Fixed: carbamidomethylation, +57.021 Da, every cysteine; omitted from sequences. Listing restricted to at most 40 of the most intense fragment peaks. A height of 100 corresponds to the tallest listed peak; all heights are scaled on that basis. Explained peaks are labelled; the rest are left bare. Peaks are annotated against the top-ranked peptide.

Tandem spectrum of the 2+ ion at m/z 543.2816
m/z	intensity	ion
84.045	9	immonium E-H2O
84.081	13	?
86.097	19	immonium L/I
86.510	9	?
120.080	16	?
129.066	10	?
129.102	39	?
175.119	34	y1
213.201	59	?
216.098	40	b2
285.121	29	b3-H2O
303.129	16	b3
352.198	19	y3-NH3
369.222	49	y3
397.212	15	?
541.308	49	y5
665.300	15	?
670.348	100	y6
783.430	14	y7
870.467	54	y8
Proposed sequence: TNSIETAPPR, 99%
PTMs: none
Molecular formula: C45H76N14O17
Share of listed intensity explained: 71%
Bonds covered: 6 of 9
From protein: dihydropyrimidinase (DPMN_006551, A0A9D4MVN4)
Taxon: Dreissena polymorpha
Measured neutral mass: 1084.549 Da

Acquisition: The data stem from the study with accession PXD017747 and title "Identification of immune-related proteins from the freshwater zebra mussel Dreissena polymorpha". This sample is of Dreissena polymorpha origin. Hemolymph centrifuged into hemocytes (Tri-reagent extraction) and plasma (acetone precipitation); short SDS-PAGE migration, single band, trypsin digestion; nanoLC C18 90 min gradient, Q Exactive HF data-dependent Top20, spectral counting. Proteolytic enzyme: trypsin. Note that the instrument was Q Exactive HF.